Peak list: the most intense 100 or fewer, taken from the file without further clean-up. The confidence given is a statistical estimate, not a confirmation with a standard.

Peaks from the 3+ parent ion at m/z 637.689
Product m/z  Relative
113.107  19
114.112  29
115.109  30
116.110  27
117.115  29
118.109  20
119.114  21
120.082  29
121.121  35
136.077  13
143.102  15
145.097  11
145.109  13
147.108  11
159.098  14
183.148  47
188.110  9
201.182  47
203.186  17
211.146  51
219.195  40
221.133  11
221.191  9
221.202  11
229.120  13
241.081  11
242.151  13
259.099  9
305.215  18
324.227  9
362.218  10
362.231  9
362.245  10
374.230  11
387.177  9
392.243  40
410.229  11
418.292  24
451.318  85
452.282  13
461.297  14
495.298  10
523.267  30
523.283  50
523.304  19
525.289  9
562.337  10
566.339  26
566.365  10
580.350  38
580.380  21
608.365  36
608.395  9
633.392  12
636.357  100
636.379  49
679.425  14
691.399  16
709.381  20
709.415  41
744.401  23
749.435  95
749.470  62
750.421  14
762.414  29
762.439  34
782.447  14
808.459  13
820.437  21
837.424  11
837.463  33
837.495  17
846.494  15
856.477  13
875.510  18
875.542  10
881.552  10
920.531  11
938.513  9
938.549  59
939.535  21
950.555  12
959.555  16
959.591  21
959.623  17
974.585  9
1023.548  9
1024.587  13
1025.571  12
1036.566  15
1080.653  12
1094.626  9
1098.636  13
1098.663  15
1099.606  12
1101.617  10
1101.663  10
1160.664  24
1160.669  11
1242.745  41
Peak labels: y1 = 451.318, y2 = 566.339, y3 = 679.425, y4 = 808.459, y6 = 1036.566, b1 = 418.292, b4 = 762.414, b5 = 875.510, b6 = 974.585, b4-H2O = 744.401, a3 = 633.392, reporter ion = 113.107, reporter ion = 114.112, reporter ion = 115.109, reporter ion = 116.110, reporter ion = 117.115, reporter ion = 118.109, reporter ion = 119.114, reporter ion = 121.121
Likeliest peptide: [iTRAQ8plex]-LENTIVEELDK[iTRAQ8plex] (90%)
Modified residues: an iTRAQ 8-plex tag on the N-terminus and an iTRAQ 8-plex tag on K11; Formula: C70[13C]14H143N19[15N]2O28; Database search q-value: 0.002; Observed mass: 1910.045 Da; Order not shown by the fragments: E2-T4

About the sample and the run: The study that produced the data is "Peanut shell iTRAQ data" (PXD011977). Taxon: Arachis hypogaea. The sample: run type: fraction series; material: shell; extract: high-pH reversed-phase peptide fraction; itraq channels: mixed treatment conditions. Digestion of the proteins employed trypsin. Tandem mass spectra were obtained on TripleTOF 5600.